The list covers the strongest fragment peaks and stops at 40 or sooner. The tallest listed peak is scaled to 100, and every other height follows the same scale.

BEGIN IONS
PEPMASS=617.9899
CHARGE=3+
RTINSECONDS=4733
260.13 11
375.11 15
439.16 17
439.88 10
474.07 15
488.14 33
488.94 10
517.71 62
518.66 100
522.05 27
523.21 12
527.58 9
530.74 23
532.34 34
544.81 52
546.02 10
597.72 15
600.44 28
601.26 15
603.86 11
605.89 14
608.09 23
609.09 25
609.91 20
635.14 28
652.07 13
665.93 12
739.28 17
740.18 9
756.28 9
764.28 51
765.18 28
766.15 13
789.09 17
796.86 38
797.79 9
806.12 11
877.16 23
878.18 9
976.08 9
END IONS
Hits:
1. IKDPDGYWIEIFDLK, probability 99%
Mods: none | Elemental formula: C89H130N18O25 | Cleavages seen: 8 of 14 | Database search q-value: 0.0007 | Observed mass: 1850.948 Da | Cleavage: one end was not made by the enzyme
Ions assigned: y2 at 260.13 | y3 at 375.11 | y7++ at 439.16 | b8++ at 488.14 | y4 at 522.05 | y4 isotope at 523.21 | y8++ at 532.34 | b9++ at 544.81 | b6-H2O at 608.09 | b10++ or b6-NH3 at 609.09 | y5 at 635.14 | b11++ at 665.93 | b12++ or y12-H2O++ at 739.28 | y6 at 764.28 | y6 isotope at 765.18 | b7 at 789.09 | b13++ at 796.86 | y13++ at 806.12 | y7 at 877.16 | y7 isotope at 878.18

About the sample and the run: Enzyme: trypsin. Method used for fragmentation: CID. Low-resolution MS/MS; allow 0.5 m/z on fragment masses.